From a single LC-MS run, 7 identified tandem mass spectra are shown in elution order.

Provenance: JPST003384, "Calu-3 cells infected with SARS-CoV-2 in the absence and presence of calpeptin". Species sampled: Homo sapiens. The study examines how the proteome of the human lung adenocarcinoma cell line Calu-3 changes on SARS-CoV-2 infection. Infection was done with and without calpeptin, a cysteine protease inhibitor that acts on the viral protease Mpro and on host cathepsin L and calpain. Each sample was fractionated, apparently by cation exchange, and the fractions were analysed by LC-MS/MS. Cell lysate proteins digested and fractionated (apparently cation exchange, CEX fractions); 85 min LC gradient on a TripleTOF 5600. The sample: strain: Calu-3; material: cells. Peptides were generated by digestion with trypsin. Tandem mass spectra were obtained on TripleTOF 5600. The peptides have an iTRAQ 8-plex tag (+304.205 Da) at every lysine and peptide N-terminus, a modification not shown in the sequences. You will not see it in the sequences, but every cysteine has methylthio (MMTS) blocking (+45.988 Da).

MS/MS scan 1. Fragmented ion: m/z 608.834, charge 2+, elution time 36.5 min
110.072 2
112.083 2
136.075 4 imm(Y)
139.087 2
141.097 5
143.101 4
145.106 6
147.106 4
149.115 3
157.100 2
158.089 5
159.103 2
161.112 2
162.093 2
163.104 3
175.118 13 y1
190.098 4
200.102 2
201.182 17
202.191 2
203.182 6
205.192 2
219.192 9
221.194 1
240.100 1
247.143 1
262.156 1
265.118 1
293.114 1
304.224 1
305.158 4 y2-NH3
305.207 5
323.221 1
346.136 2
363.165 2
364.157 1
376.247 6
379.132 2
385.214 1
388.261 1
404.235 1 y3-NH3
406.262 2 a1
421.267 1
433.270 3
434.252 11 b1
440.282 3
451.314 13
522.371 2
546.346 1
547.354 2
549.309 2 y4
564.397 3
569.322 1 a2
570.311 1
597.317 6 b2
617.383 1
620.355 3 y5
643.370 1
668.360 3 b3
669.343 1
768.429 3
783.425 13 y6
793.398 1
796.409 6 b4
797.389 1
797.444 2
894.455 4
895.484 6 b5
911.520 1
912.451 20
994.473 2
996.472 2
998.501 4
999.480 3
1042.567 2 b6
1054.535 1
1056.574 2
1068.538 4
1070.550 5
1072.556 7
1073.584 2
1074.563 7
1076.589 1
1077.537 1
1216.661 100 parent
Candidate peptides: {"EYAQVFR": "very high"}
Formula: C49[13C]7H85N14[15N]O15; Monoisotopic mass: 1215.6555 Da; Matched intensity: 45%; Observed mass: 1215.653 Da; Stretches of unproven order: none

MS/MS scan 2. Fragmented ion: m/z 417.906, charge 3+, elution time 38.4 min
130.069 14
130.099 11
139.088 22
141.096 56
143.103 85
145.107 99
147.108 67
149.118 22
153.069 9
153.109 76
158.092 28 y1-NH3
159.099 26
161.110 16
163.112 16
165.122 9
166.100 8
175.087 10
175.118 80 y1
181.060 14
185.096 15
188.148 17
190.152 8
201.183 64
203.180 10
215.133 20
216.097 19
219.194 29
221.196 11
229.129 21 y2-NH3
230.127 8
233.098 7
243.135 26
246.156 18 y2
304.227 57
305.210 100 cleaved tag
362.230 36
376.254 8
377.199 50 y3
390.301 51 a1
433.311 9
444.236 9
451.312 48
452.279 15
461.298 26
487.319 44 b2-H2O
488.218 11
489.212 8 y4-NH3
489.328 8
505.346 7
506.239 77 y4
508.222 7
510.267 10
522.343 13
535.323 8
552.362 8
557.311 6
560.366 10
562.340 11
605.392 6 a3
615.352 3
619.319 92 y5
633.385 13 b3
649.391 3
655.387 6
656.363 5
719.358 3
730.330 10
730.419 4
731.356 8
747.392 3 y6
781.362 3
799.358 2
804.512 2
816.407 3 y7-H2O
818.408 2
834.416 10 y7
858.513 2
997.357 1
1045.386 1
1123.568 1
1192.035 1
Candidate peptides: {"ISQLEMAR": "very high"}
Formula: C46[13C]7H94N15[15N]O16S; Monoisotopic mass: 1250.6960 Da; Matched intensity: 34%; Observed mass: 1250.696 Da; Stretches of unproven order: none

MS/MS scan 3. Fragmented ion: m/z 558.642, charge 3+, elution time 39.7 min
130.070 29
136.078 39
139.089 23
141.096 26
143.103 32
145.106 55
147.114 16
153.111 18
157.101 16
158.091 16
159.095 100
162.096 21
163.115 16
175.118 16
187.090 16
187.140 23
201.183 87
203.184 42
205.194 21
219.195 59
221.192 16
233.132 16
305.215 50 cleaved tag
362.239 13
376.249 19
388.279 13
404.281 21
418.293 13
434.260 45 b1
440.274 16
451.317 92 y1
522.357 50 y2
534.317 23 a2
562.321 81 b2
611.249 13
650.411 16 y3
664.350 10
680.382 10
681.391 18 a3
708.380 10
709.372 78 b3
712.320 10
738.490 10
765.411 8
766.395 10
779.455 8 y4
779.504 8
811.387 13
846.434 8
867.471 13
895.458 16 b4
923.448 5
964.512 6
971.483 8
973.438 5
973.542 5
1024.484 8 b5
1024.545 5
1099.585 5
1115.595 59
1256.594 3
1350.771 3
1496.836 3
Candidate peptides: {"EQFWEQAK": "very high"}
Formula: C63[13C]14H116N18[15N]2O21; Monoisotopic mass: 1672.9034 Da; Matched intensity: 32%; Observed mass: 1672.904 Da; Stretches of unproven order: none

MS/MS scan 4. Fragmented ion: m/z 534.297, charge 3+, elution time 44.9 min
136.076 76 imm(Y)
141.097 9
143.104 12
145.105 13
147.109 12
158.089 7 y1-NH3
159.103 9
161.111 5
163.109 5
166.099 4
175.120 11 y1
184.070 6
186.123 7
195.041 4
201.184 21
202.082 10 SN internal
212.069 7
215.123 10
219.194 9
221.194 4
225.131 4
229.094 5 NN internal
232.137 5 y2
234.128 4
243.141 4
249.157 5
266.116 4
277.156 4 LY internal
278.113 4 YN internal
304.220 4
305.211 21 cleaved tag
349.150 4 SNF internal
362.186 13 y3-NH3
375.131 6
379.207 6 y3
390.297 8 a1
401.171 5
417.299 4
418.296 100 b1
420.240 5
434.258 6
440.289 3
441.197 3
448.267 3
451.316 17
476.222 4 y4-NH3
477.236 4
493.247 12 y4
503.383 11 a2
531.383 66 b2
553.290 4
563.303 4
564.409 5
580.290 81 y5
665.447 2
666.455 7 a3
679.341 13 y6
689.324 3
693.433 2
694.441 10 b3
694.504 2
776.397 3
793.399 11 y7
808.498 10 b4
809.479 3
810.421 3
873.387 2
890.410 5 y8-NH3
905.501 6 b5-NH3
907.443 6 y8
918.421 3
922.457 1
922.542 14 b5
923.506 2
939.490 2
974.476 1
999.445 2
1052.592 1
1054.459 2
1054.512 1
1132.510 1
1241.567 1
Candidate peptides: {"LLYNNVSNFGR": "very high"}
Formula: C65[13C]7H113N20[15N]O20; Monoisotopic mass: 1599.8676 Da; Matched intensity: 66%; Observed mass: 1599.869 Da; Stretches of unproven order: none

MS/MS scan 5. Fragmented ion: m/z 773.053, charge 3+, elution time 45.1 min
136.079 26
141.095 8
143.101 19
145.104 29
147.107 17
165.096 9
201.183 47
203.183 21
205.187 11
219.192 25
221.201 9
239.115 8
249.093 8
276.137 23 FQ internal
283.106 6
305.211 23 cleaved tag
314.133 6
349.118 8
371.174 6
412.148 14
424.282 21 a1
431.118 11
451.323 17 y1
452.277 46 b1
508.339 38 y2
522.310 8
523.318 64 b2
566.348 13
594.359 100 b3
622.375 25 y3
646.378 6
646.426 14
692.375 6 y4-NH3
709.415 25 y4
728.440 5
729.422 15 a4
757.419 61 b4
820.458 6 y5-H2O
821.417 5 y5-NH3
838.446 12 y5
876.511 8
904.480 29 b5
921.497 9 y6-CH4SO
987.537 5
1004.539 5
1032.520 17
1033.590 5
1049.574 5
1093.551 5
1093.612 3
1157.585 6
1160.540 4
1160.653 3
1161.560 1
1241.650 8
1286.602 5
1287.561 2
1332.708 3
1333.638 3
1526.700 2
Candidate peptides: {"FAAYFQQGDM[Oxidation]ESNGK": "very high"}
Formula: C88[13C]14H153N25[15N]2O32S; Monoisotopic mass: 2316.1306 Da; Matched intensity: 56%; Observed mass: 2316.137 Da; Stretches of unproven order: Q6-M10

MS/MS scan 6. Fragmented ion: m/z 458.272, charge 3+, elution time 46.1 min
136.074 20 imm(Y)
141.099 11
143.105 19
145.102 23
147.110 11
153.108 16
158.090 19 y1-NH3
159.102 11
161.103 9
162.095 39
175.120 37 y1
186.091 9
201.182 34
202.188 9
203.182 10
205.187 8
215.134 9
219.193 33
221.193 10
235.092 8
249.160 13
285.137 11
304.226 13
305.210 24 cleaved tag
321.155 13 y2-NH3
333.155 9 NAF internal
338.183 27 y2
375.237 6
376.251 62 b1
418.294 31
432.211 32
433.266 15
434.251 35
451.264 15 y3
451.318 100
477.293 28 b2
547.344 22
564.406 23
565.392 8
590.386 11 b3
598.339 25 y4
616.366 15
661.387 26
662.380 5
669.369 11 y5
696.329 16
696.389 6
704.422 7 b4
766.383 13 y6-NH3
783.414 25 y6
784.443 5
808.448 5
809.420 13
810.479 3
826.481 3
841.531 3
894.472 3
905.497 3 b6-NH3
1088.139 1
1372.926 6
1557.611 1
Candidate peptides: {"ATLNAFLYR": "high"}
Formula: C57[13C]7H101N16[15N]O16; Monoisotopic mass: 1371.7817 Da; Matched intensity: 34%; Observed mass: 1371.794 Da; Stretches of unproven order: none

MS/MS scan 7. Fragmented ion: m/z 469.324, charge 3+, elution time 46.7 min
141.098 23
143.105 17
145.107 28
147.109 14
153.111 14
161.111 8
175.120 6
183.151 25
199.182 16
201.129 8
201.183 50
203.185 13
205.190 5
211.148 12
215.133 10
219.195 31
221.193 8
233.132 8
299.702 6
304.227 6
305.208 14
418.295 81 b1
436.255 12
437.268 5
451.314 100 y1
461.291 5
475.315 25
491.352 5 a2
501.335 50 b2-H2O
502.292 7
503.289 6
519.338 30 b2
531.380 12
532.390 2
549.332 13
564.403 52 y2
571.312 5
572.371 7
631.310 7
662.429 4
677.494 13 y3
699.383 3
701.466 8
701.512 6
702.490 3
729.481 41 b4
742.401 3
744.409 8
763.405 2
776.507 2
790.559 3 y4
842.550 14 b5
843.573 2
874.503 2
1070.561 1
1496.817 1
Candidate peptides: {"LTPLILK": "high"}
Formula: C53[13C]14H120N14[15N]2O15; Monoisotopic mass: 1404.9529 Da; Matched intensity: 45%; Observed mass: 1404.950 Da; Stretches of unproven order: none